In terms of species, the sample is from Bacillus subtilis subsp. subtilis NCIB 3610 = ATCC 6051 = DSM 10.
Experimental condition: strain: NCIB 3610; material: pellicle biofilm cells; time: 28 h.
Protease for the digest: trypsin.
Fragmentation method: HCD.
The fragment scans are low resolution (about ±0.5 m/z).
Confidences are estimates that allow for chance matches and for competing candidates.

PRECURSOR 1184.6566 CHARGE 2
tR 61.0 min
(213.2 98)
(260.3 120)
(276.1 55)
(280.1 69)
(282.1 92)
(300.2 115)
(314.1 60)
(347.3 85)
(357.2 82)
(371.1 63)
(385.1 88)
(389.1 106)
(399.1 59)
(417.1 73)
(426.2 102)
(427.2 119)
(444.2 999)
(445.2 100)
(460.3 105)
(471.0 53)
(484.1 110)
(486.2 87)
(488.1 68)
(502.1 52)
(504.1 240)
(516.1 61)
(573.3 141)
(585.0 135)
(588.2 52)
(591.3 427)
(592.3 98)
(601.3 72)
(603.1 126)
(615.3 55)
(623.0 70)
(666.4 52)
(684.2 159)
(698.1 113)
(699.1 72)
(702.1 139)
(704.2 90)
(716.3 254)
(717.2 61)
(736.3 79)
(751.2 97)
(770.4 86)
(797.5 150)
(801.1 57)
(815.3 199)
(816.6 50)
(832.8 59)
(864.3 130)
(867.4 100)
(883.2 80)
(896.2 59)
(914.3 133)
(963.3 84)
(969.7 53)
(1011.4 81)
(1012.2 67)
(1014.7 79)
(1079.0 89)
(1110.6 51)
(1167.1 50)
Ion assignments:
260.3,y2
347.3,y3
444.2,y4
591.3,y5
704.2,y6
867.4,y7
615.3,y11 2+
969.7,y18 2+
213.2,b2
300.2,b3
488.1,b5
601.3,b6
716.3,b7
815.3,b8
914.3,b9
426.2,y4-H2O
427.2,y4-NH3
282.1,b3-H2O
698.1,b7-H2O
797.5,b8-H2O
460.3,a5
573.3,a6 or y5-H2O
445.2,y4 iso1
592.3,y5 iso1
717.2,b7 iso1
Sequences that fit:
  LVSMGLDVVKPSGAFYIFPSIK (0.99)
Elemental formula: C113H178N24O29S | Calculated mass: 2367.2912 Da | Mass error: +3.1 ppm | Share of listed intensity explained: 55% | Protein: Probable N-acetyl-LL-diaminopimelate aminotransferase (dapX, P16524) | Residues: 301-322 | Neutral mass: 2367.299 Da | Stretches of unproven order: L1-V2, K10-P11, S12-F15, I21-K22